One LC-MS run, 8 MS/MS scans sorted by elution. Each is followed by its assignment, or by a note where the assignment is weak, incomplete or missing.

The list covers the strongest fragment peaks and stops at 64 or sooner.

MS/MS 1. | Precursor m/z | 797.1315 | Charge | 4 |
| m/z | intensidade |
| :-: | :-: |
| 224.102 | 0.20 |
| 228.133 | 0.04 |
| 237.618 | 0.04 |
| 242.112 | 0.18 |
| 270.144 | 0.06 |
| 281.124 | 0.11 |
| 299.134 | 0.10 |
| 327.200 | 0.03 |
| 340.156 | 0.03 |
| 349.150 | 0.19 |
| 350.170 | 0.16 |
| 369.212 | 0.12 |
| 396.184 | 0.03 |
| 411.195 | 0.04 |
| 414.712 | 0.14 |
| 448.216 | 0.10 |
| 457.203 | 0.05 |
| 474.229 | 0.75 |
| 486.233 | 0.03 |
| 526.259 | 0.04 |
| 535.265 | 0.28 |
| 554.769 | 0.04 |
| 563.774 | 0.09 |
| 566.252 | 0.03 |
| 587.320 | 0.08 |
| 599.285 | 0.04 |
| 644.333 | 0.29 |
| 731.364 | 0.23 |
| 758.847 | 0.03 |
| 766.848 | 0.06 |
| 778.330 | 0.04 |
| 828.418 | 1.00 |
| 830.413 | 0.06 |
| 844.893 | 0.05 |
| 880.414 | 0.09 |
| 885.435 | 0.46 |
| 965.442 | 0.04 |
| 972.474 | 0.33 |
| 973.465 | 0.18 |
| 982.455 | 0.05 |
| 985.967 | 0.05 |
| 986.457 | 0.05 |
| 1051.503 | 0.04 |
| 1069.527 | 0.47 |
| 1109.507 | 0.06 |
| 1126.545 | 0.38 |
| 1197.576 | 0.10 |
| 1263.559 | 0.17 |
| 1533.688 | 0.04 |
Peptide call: GPSGPP[Oxidation]GPDGNKGEP[Oxidation]GVVGAAGTAGPSGPSGLP[Oxidation]GER
Chance of being right: 70%
What each peak is: {"224.10": "b3-18", "228.13": "internal VGA", "237.62": "y4^2", "242.11": "b3", "270.14": "internal P[Oxidation]GV", "281.12": "b4-18", "299.13": "b4", "327.20": "internal VVGA", "369.21": "internal P[Oxidation]GVV", "396.18": "b5", "414.71": "y8^2", "457.20": "y4-17", "474.23": "y4", "526.26": "y11-18^2", "535.27": "y11^2", "554.77": "y12-18^2", "563.77": "y12^2", "566.25": "b7", "587.32": "y5", "644.33": "y6", "731.36": "y7", "766.85": "b17^2", "778.33": "b9", "828.42": "y8", "844.89": "b19^2", "880.41": "b20^2", "885.44": "y9", "972.47": "y10", "985.97": "b23-18^2", "986.46": "b23-17^2", "1051.50": "y11-18", "1069.53": "y11", "1109.51": "y12-17", "1126.55": "y12", "1197.58": "y13", "1263.56": "b14"}

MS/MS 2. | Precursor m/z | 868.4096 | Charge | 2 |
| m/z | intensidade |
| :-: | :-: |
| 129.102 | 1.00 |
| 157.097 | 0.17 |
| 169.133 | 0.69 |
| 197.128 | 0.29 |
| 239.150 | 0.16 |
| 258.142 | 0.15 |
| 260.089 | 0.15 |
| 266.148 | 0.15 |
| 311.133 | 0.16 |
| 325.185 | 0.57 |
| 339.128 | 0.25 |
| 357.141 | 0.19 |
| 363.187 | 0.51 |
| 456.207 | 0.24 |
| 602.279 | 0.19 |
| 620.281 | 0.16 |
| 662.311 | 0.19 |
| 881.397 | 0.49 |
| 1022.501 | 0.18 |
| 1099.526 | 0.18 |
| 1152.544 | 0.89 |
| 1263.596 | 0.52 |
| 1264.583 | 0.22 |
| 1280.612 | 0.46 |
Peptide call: GDSPVQGTINFEQKES
Chance of being right: 90%
Chemical formula: C73H114N20O29
Protein: Superoxide dismutase [Cu-Zn] (SOD1, Q8HXQ0)
What each peak is: {"169.13": "internal PV-28", "197.13": "internal PV", "258.14": "internal KE", "260.09": "b3", "325.19": "internal PVQ", "339.13": "b4-18", "357.14": "b4", "363.19": "y3", "456.21": "b5", "602.28": "y5-18", "620.28": "y5", "881.40": "y7", "1152.54": "y10", "1263.60": "y11-17", "1280.61": "y11"}

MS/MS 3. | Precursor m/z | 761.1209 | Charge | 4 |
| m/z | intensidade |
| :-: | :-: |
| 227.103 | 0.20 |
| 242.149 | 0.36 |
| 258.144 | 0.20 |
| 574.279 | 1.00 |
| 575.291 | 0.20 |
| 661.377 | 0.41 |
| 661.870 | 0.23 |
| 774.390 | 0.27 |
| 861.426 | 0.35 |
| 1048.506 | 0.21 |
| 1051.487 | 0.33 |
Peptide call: AGLAPETPETPAGASETAQATDLSLSPGGESK isolated at M+1
Chance of being right: 60%
What each peak is: {"227.10": "internal PE", "242.15": "b3", "574.28": "y6", "774.39": "y8", "861.43": "y9"}

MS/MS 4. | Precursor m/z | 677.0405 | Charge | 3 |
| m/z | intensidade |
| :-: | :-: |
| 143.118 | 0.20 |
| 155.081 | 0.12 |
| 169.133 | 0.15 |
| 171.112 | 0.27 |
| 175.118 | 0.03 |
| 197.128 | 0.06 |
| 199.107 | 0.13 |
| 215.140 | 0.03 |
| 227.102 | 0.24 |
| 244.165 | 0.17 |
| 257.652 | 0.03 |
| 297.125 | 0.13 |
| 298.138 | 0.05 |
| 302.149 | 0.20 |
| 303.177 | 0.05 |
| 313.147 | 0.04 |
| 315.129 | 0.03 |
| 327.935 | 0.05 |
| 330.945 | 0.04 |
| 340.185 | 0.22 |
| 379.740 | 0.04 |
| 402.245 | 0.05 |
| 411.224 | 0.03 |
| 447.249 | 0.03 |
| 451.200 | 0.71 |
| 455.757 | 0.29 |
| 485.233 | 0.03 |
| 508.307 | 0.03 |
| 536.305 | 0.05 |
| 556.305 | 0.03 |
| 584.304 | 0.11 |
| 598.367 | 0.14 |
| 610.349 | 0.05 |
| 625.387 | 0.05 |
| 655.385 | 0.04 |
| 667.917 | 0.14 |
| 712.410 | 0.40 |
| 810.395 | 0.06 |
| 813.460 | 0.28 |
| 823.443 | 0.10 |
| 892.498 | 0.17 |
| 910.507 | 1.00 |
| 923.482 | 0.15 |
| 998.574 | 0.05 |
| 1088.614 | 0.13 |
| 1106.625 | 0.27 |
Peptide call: GIVN[Deamidated]GAAPELPVPTGGPVVGAR
Chance of being right: 85%
Chemical formula: C90H149N25O28
Protein: Vacuolar proton pump subunit B (ATP6V1B2, F7GLJ4)
What each peak is: {"143.12": "a2", "155.08": "internal GP", "169.13": "internal PV-28", "171.11": "b2", "175.12": "y1", "197.13": "internal PV", "199.11": "internal PT", "227.10": "internal PE", "298.14": "internal APE", "303.18": "y3", "313.15": "internal PTGG", "315.13": "internal N[Deamidated]GAA", "340.19": "internal PEL", "402.25": "y4", "411.22": "internal APEL", "447.25": "y10-17^2", "455.76": "y10^2", "536.31": "internal PELPV", "556.31": "a7", "584.30": "b7", "598.37": "y6", "655.39": "y7", "712.41": "y8", "810.40": "b9", "813.46": "y9", "892.50": "y10-18", "910.51": "y10", "923.48": "b10", "1088.61": "y12-18", "1106.63": "y12"}

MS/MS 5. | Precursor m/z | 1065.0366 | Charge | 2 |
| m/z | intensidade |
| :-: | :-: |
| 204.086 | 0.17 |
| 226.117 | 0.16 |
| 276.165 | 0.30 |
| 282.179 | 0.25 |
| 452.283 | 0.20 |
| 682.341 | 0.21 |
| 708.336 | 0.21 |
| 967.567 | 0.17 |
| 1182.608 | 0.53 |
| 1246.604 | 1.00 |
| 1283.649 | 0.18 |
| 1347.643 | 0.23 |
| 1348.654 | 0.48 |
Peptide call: AEEPLAAVTPGVGLDLGM[Oxidation]DTR isolated at M+1
Chance of being right: 75%
Could also be: AEEPLAAVTP[Oxidation]GVGLDLGMDTR isolated at M+1 - 15%
These differ only in where the modification sits.
Protein: Amphiphysin (AMPH, H9FT22)
What each peak is for the first candidate: {"276.17": "y2", "282.18": "internal PLA", "452.28": "internal PLAAV", "682.34": "b7", "708.34": "y6", "1182.61": "y12-64", "1246.60": "y12", "1283.65": "y13-64", "1347.64": "y13", "1348.65": "y13 iso1"}

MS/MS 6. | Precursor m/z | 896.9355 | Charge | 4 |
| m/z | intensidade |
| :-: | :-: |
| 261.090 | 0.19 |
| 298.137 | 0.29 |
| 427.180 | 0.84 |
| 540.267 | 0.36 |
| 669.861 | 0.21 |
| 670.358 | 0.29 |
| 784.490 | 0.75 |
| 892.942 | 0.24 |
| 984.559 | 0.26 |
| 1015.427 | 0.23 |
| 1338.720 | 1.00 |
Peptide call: MEVEETAGSVPAEELVEMNAEPQEAEPAKELVK isolated at M+1
Chance of being right: 50%
Could also be: MEVEETAGSVPAEELVEMN[Deamidated]AEPQEAEPAKELVK - 10%
A deamidated peptide is hard to tell from a heavier isotope of the unmodified one.
What each peak is for the first candidate: {"261.09": "b2", "298.14": "internal PAE", "427.18": "internal PAEE", "540.27": "internal PAEEL", "669.86": "y12^2", "670.36": "y12^2 iso1", "784.49": "y7", "984.56": "y9", "1015.43": "b10-18", "1338.72": "y12"}

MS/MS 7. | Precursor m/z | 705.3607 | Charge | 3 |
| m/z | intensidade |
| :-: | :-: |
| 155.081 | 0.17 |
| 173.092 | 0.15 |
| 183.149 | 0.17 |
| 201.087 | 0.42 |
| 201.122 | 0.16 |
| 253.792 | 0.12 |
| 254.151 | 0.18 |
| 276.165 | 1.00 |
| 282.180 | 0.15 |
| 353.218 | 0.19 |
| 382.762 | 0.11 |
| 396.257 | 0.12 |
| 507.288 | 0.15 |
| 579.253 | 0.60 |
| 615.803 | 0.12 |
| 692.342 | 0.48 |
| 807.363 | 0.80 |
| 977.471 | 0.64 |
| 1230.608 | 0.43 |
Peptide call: AEEPLAAVTPGVGLDLGMDTR isolated at M+2
Chance of being right: 90%
Chemical formula: C90H150N24O32S
Protein: Amphiphysin (AMPH, H9FT22)
What each peak is: {"155.08": "internal PG", "173.09": "a2", "201.09": "b2", "201.12": "internal VT", "254.15": "internal PGV", "276.17": "y2", "282.18": "internal PLA", "353.22": "internal PLAA", "579.25": "y5", "615.80": "y12^2", "692.34": "y6", "807.36": "y7", "977.47": "y9", "1230.61": "y12"}

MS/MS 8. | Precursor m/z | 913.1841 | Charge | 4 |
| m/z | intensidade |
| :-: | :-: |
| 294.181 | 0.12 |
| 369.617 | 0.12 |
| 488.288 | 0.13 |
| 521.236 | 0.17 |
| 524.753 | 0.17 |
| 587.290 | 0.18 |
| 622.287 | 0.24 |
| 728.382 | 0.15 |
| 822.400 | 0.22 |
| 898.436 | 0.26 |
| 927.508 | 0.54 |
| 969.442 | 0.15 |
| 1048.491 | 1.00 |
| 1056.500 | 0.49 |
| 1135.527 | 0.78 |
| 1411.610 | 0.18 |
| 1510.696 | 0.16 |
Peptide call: GISEDSHLESLQDVGQSAAPTFMISPETVTGMGEK isolated at M+1
Chance of being right: 60%
What each peak is: {"521.24": "y5", "524.75": "y10^2", "622.29": "y6", "822.40": "y8", "898.44": "y17^2", "1048.49": "y10", "1135.53": "y11", "1411.61": "b13", "1510.70": "b14"}

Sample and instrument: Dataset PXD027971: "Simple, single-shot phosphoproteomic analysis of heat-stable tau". The study covers Macaca mulatta and Rattus norvegicus. The study develops an antibody-free, single-shot LC-MS/MS method to profile phosphorylation across the whole heat-stable tau protein, first in young versus aged rat frontal cortex and then in rhesus macaque prefrontal cortex. Macaques of different ages, young (<18 years) and aged (>18 years), including an aged animal with known low tau phosphorylation, were analysed. Each sample was run as total lysate and after TiO2 phosphopeptide enrichment, using either DTT or TCEP reduction. Experimental condition: material: dorsolateral prefrontal cortex; time: 7 years of age; age group: young; extract: heat-stable fraction, total lysate (unenriched). Proteolysis: trypsin. The instrument was Q Exactive.